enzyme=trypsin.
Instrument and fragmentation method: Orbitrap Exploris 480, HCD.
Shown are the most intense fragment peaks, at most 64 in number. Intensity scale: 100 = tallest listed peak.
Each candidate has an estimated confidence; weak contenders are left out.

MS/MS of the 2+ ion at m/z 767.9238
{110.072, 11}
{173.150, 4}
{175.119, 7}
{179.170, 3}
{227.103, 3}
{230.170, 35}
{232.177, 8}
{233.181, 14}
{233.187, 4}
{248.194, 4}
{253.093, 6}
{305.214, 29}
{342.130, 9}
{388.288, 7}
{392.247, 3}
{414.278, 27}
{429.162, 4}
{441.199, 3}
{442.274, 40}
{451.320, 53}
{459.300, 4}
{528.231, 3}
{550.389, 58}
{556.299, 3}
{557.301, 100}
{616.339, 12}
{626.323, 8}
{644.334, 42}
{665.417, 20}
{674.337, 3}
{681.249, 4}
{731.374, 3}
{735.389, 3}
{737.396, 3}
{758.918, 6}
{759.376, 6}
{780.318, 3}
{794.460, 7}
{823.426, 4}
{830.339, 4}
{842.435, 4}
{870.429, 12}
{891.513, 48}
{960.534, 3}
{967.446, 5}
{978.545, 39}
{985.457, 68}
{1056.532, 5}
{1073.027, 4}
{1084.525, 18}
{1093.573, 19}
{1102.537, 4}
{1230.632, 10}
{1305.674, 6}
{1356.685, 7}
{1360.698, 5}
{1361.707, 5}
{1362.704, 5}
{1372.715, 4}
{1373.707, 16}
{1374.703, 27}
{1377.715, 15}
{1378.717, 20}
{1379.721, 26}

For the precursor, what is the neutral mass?
Using (m/z − 1.00728) × 2, the mass is 1533.833 Da.

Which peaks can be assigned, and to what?
b2 at 557.301, b6 at 985.457, y2 at 550.389, y1 at 451.320, y5 at 891.513, b3 at 644.334, b1 at 442.274, y6 at 978.545, cleaved tag at 305.214, a1 at 414.278, y3 at 665.417, y7 at 1093.573, b7 at 1084.525, b5 at 870.429, a3 at 616.339, immonium H at 110.072, internal PED at 342.130, b3-H2O at 626.323, y4 at 794.460, precursor-H2O^2 at 758.918, b6-H2O at 967.446, a7 at 1056.532, internal DSPE at 429.162, a5 at 842.435, internal PE at 227.103, y6-H2O at 960.534, internal PEDV at 441.199

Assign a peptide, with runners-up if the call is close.
* [+304.2071]-HDSPEDVK[+304.2071] (99%)

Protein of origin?
Stress-induced-phosphoprotein 1 (Stip1, Q60864), residues 479 to 486.

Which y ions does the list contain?
y1, y2, y3, y4, y5, y6 and y7.

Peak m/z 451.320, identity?
Peak at m/z 451.320, assigned y1: the last residue (K), charge 1+.

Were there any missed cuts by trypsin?
The peptide contains none.